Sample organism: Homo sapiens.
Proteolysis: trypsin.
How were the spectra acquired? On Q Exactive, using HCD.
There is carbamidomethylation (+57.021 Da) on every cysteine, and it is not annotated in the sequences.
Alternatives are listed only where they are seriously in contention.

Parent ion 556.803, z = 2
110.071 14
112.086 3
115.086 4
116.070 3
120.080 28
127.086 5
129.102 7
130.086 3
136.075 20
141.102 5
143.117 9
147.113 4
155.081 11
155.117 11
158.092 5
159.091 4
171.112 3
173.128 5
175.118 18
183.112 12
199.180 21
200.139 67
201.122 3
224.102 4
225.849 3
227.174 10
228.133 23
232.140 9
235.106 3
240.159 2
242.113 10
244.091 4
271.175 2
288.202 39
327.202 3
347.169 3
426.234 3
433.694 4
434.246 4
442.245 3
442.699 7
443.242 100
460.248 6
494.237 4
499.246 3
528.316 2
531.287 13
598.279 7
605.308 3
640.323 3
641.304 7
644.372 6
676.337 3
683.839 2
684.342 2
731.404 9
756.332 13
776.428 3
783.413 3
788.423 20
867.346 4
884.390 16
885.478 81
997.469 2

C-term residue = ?
Residue: arginine (R).

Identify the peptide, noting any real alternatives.
NLPGSLAGDLR [very high, 99%]

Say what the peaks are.
y1 at 175.118, y2 at 288.202, y4 at 460.248, y5 at 531.287, y6 at 644.372, y7 at 731.404, y8 at 788.423, y9 at 885.478, y9++ at 443.242, b2 at 228.133, y1-NH3 at 158.092, y2-NH3 at 271.175, a2 at 200.139, int PG-CO at 127.086, int PG at 155.081, int SL-CO at 173.128, int SL-H2O at 183.112, int SL at 201.122, int PGS-H2O at 224.102, int PGS at 242.113, int AGD at 244.091, int PGSLA at 426.234, imm. R-NH3 at 112.086

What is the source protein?
SWI/SNF-related matrix-associated actin-dependent regulator of chromatin subfamily A member 4 (SMARCA4, P51532), residues 387 to 397.

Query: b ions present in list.
b2.

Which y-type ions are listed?
y1, y2, y4, y5, y6, y7, y8 and y9.